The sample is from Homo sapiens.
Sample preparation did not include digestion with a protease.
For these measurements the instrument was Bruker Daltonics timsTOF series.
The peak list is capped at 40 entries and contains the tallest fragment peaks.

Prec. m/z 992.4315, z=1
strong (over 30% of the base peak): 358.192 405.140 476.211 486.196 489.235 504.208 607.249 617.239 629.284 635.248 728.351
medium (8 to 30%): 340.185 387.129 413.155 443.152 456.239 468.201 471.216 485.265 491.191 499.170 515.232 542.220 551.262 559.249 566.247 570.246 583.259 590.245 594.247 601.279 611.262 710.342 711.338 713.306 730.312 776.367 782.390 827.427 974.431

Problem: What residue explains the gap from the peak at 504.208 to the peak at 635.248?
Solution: The distance between the peaks is 131.040, which fits the residue mass of methionine (M), 131.040.

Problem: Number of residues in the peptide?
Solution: Peptide length = 9 residues.

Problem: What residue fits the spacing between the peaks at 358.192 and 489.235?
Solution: A difference of 131.043 is observed; it matches methionine (M), residue mass 131.040.

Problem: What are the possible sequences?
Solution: SEMGVMPEI
ID confidence: firm, 99%
Alternative assignments: none

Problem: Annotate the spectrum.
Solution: 358.192 = y3, 489.235 = y4, 776.367 = y7, 405.140 = b4, 504.208 = b5, 635.248 = b6, 340.185 = y3-H2O, 471.216 = y4-H2O, 387.129 = b4-H2O, 486.196 = b5-H2O, 617.239 = b6-H2O, 476.211 = a5, 607.249 = a6, 974.431 = parent-H2O

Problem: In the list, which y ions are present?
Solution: y3, y4 and y7.

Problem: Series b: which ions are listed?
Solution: b4, b5 and b6.

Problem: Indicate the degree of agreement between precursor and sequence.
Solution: The calculated m/z comes out at 992.4427, for an error of -11.3 ppm.